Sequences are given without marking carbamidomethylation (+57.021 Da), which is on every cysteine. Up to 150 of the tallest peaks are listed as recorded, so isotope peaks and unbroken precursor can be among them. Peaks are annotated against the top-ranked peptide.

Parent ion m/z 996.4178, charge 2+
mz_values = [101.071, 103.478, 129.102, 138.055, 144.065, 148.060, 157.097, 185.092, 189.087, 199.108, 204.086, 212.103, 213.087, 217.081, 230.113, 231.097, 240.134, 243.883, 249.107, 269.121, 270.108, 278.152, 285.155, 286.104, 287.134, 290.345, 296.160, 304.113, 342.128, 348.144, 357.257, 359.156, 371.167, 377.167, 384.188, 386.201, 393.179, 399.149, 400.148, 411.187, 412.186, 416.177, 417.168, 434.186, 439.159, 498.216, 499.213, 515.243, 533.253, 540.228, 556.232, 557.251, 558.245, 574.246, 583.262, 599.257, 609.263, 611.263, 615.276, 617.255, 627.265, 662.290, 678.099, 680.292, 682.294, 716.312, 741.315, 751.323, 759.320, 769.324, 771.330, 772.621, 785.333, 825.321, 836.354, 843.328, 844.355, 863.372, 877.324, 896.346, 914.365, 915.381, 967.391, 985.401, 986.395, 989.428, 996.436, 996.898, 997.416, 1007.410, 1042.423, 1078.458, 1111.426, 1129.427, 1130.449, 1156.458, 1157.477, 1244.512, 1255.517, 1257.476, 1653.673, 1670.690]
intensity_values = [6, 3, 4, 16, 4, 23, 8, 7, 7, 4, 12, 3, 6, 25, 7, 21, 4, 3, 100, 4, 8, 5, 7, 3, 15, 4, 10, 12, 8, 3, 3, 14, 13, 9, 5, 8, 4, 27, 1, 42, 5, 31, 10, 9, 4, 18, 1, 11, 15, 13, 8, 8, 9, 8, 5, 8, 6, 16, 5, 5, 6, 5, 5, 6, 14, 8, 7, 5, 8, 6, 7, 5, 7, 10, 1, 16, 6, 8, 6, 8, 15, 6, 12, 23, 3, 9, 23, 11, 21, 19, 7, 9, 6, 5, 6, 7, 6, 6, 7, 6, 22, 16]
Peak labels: imm Q = 101.071 | int VG-CO = 129.102 | y1 = 148.060 | int VG = 157.097 | int SP = 185.092 | a2 = 189.087 | int PT = 199.108 | int QT-H2O = 212.103 | b2 = 217.081 | int QT = 230.113 | y2-H2O = 231.097 | y2 = 249.107 | int GQT-H2O = 269.121 | int VGQ = 285.155 | b3-H2O = 286.104 | int GQT = 287.134 | int PPT = 296.160 | b3 = 304.113 | y3-H2O = 359.156 | y3 = 377.167 | int VGQT = 386.201 | int ESPP = 411.187 | int ESPP isotope = 412.186 | y4-H2O = 416.177 | y4-NH3 = 417.168 | y4 = 434.186 | b5 = 498.216 | y5-H2O = 515.243 | y5 = 533.253 | int PPTDE = 540.228 | b6 = 599.257 | int PPTDEA = 611.263 | y6 = 662.290 | b8-H2O = 825.321 | b8 = 843.328 | y9 = 863.372 | b9-H2O = 896.346 | b9 = 914.365 | b10-H2O = 967.391 | b10 = 985.401 | y11-H2O = 989.428 | y11 = 1007.410 | b11 = 1042.423 | y12 = 1078.458 | b12-H2O = 1111.426 | y18-H2O = 1670.690
Best hit: SESPPTDEAAGSGGSEVGQTE
Estimated confidence: 99%
Close rivals: none
Molecular formula: C78H122N22O39
Error: -1.5 ppm
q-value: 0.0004
Precursor neutral mass: 1990.821 Da
Order not fixed by the main ion series: S1-E2, D7-E8, G13-S15

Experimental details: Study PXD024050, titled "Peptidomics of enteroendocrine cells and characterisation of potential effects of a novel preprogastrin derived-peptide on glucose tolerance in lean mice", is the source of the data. The sample originates from Mus musculus. The peptides under study were measured in the absence of a protease digestion step. Data were collected on Q Exactive.